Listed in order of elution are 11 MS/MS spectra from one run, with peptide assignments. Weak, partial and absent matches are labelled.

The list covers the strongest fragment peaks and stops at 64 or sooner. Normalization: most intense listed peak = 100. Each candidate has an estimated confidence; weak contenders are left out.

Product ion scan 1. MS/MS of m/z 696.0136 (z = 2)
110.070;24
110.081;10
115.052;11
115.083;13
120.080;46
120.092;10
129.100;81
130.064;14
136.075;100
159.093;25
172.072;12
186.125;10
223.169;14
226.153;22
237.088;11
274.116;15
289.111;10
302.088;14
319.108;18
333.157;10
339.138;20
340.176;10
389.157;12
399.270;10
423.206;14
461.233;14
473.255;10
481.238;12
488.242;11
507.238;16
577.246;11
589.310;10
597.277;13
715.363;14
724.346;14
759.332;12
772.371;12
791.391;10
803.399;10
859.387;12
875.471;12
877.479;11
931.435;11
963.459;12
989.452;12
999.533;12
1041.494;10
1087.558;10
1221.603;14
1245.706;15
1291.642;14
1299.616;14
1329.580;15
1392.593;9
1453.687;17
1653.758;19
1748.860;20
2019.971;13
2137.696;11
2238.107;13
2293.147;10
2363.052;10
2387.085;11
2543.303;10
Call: KIILLKPIIKVL
Probability correct: 30%
Fragment ions: no ion series assigned

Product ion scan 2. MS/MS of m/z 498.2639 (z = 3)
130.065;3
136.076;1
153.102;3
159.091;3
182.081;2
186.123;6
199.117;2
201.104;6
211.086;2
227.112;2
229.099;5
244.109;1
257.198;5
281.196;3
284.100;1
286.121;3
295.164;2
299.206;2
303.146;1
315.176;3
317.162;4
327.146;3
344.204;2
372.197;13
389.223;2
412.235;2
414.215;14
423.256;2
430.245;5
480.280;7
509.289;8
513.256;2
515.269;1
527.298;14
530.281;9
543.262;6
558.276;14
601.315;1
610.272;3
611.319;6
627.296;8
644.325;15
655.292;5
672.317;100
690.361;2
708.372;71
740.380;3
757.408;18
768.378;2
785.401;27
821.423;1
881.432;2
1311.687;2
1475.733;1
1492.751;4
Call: IQTHLDKCMKLY
Probability correct: 80%
Fragment ions: b6 = 708.37; y6 = 785.40; precursor = 1492.75; b11 = 1311.69; y6-NH3 = 768.38; y3 = 423.26; b6-H2O = 690.36; y2 = 295.16; y1 = 182.08; Imm-Y = 136.08

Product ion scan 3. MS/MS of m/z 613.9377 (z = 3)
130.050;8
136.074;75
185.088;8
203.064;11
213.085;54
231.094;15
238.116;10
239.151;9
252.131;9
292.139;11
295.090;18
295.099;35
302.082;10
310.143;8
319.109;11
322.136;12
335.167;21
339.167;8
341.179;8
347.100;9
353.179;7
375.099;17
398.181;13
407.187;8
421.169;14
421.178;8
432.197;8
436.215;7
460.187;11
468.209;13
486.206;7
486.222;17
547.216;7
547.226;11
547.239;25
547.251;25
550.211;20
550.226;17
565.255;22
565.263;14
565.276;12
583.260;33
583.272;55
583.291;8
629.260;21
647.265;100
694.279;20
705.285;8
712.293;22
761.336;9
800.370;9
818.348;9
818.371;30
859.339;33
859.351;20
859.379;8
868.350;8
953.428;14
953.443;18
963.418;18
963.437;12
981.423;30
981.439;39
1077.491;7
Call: none found

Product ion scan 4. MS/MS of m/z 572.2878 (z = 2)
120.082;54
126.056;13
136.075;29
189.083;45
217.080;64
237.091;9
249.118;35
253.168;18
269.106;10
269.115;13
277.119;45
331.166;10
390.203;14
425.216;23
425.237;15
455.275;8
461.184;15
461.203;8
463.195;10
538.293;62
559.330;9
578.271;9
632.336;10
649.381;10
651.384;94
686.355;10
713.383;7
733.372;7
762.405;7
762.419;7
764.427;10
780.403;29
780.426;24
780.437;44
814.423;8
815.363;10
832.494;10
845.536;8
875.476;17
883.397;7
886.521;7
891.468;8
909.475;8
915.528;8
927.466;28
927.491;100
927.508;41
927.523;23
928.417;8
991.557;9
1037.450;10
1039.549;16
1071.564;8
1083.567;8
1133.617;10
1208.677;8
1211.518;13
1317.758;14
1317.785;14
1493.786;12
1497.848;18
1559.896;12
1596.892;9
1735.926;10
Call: SEFELLRSY
Probability correct: 98%
Fragment ions: y7 = 927.49; y5 = 651.38; b2 = 217.08; y4 = 538.29; Imm-F = 120.08; Imm-Y = 136.08; y6 = 780.43; y3 = 425.22; b7 = 875.48; internal FEL = 390.20; y2 = 269.12; y7-H2O = 909.48; y6-H2O = 762.42

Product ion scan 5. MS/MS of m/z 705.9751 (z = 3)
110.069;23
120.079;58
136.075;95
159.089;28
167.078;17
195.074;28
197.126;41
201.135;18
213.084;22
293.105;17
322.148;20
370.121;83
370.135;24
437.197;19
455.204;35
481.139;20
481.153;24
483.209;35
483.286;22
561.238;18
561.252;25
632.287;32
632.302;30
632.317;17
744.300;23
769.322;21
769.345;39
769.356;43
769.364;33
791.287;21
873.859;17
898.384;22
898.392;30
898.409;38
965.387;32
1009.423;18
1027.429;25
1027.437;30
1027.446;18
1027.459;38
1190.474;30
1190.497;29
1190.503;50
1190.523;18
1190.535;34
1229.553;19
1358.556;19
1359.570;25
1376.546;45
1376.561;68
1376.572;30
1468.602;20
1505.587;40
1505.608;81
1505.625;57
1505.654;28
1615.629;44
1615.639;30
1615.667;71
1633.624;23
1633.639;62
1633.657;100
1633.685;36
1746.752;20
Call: [Gln->pyro-Glu]-QEEIQEWYEEHAREQE
Probability correct: 99%
Fragment ions: Imm-Y = 136.08; b3 = 370.12; y12-H2O = 1615.67; y11 = 1505.63; y9 = 1190.50; y6 = 769.36; y7 = 898.41; y12 = 1633.69; b4 = 483.21; y10 = 1376.57; y5 = 632.30; Imm-W = 159.09; y4 = 561.25; y10-NH3 = 1359.57; y11-H2O 2+ = 744.30; Imm-H = 110.07; a2 = 213.08; b12-H2O 2+ = 769.32; y13 = 1746.75; y10-H2O = 1358.56; y8 = 1027.45; y8-H2O = 1009.42

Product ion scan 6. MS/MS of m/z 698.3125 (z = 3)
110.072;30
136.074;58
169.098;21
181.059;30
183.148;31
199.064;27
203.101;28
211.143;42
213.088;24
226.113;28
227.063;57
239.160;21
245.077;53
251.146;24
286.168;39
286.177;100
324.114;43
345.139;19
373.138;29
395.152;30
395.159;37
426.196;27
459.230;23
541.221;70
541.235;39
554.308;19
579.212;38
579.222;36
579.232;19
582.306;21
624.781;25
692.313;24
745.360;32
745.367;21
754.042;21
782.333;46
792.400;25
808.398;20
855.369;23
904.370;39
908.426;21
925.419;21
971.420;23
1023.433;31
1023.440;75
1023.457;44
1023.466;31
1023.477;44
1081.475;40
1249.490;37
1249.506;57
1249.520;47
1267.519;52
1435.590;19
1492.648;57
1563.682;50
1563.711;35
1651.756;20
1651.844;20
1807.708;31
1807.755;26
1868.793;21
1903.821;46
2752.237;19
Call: EDPAYLHYYDPAGAEDPLG
Probability correct: 90%
Fragment ions: y3 = 286.18; Imm-Y = 136.07; b13 = 1492.65; b2-H2O = 227.06; b2 = 245.08; b10 = 1267.52; b14 = 1563.68; b10-H2O = 1249.52; b14 2+ = 782.33; b3-H2O = 324.11; b16 2+ = 904.37; b4-H2O = 395.16; internal HYYD = 579.22; Imm-H = 110.07; internal GAED = 373.14; internal PAGAE = 426.20; b16 = 1807.76; precursor-H2O 3+ = 692.31; b8-H2O = 971.42; internal PAYLH = 582.31; internal PAYLHY = 745.37; y9-H2O = 808.40; b12 = 1435.59

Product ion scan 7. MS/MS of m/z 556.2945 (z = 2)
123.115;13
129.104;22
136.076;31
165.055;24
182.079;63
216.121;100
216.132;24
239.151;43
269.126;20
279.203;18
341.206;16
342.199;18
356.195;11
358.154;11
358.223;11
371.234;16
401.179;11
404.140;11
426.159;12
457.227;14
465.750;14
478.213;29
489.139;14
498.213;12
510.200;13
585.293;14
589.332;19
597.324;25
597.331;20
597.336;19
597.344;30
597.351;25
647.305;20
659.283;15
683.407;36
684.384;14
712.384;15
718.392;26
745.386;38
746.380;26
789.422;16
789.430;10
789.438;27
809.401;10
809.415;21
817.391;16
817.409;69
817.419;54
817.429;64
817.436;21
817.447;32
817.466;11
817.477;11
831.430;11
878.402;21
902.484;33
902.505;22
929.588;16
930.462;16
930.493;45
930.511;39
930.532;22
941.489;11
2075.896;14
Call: DERVFVALY
Probability correct: 90%
Fragment ions: y1 = 182.08; b7 = 817.42; b8 = 930.51; Imm-Y = 136.08; b6 = 746.38; a8 = 902.51; b5 = 647.31; a7 = 789.42; b8 2+ = 465.75; b3 = 401.18

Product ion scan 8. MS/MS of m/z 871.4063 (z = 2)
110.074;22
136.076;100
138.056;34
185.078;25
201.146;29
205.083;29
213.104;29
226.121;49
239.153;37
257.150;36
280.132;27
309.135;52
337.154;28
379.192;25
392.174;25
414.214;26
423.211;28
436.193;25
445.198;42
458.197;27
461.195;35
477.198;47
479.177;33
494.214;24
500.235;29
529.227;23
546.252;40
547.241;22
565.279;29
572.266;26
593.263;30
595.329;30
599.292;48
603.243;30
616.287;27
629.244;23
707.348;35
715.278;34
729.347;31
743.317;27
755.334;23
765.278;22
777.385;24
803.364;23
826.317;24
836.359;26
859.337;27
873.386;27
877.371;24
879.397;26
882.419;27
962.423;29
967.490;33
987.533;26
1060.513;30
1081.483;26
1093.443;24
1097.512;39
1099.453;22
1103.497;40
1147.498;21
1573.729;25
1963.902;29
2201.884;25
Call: no reliable match

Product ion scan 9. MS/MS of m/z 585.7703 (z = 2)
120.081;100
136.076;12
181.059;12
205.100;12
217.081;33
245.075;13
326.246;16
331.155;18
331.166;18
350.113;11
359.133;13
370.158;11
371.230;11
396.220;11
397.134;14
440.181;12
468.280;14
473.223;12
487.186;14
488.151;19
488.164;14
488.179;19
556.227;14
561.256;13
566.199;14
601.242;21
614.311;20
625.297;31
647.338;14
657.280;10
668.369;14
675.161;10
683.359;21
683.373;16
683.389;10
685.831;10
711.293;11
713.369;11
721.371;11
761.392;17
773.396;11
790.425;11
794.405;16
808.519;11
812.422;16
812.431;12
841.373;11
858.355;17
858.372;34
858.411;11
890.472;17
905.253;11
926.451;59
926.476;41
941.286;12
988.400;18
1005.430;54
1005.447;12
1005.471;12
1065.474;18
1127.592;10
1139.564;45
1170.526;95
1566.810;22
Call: DENELKEFF
Probability correct: 95%
Fragment ions: Imm-F = 120.08; precursor = 1170.53; y7 = 926.45; b7 = 858.37; a2 = 217.08; b5 = 601.24; b8-NH3 = 988.40; y6-H2O = 794.41; y6 = 812.42; y5 = 683.37; b4 = 488.16; b2 = 245.08; b8 = 1005.45

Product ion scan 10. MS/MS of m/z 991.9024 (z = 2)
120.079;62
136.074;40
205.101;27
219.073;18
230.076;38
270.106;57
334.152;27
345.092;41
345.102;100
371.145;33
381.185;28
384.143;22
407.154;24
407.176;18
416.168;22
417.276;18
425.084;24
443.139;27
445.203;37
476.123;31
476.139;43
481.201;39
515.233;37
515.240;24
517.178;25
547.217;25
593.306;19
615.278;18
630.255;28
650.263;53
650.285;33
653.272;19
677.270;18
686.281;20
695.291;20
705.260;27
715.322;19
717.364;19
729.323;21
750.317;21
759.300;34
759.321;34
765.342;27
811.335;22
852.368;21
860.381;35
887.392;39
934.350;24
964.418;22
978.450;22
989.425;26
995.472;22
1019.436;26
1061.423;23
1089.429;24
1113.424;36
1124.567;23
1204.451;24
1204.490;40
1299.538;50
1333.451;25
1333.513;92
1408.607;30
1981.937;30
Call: NDDMVFMHVDEPGDTGFG
Probability correct: 90%
Fragment ions: b3 = 345.10; b11 = 1333.51; Imm-F = 120.08; internal PGD = 270.11; b4 = 476.14; b10 = 1204.49; internal HVDE = 481.20; b2 = 230.08; y7 = 650.29; y13 = 1408.61; b6-NH3 = 705.26; b9 = 1089.43; internal VFMH = 515.24

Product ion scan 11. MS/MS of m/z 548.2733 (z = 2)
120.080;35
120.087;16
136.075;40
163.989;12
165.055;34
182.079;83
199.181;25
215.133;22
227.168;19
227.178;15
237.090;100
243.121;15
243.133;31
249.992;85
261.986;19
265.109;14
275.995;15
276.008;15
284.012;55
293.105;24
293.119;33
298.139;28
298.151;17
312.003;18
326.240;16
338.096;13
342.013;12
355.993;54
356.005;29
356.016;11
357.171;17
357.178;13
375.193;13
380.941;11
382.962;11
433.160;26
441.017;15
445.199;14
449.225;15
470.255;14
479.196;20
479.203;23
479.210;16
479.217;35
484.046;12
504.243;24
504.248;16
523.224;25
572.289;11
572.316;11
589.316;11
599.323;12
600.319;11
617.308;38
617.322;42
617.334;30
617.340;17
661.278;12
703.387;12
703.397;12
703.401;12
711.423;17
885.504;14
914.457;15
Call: IEINFPAEY
Probability correct: 65%
Fragment ions: y1 = 182.08; Imm-Y = 136.08; Imm-F = 120.08; y4 = 479.22; y2-H2O = 293.12; b2 = 243.13; b5 = 617.33; internal PAE = 298.14; internal EINF = 504.24; b8 = 914.46; b4 = 470.26; internal EIN = 357.18; b5-H2O = 599.32

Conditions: The biological material was derived from Homo sapiens. No digest: the peptides were measured without adding a protease. The instrument used was TripleTOF 5600.